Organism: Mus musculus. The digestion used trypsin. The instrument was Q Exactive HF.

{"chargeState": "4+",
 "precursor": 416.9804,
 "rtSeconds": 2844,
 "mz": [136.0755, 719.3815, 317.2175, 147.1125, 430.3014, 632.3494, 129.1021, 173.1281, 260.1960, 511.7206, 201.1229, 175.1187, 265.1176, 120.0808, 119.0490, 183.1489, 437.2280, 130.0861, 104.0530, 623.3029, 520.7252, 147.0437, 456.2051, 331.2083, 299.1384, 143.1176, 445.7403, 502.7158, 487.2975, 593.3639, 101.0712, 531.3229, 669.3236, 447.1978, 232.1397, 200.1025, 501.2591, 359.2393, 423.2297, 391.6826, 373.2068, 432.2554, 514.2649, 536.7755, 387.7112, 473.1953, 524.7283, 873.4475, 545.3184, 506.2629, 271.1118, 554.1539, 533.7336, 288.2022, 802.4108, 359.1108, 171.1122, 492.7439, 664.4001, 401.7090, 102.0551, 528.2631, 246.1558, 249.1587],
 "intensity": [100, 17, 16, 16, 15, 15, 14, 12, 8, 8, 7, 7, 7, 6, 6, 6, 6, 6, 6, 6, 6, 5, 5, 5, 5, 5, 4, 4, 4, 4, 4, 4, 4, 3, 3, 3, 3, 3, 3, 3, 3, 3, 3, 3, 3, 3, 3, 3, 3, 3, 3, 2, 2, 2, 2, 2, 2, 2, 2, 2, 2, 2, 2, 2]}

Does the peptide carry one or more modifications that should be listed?
No.

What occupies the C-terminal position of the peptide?
Lysine, i.e. K.

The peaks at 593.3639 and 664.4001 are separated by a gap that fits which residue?
Subtraction gives 71.0362, which matches the residue mass of alanine (A) (71.0371).

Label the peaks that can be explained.
y1	147.1125
y2	260.1960
y3	317.2175
y4	430.3014
y5	593.3639
y6	664.4001
y8++	432.2554
b7	802.4108
b7++	401.7090
b8	873.4475
b8++	437.2280
b9++	501.2591
b10++	536.7755
y1-H2O	129.1021
y1-NH3	130.0861
b9-NH3++	492.7439
b10-NH3++	528.2631
internal-IG-CO	143.1176
internal-IG	171.1122
internal-AQ	200.1025
Imm-Q	101.0712
Imm-E	102.0551
Imm-M	104.0530
Imm-Y	136.0755

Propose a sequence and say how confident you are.
MKDKGEIAQAYIGLK
Est. probability: 99%

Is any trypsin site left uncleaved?
2: after K2 and K4.

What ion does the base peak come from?
m/z: 136.0755 | Ion: Imm-Y | Description: the immonium ion of tyrosine

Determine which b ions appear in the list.
b7, b8, b9 and b10.

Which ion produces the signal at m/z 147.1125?
What appears at m/z 147.1125 is y1, namely the last residue (K), charge 1+.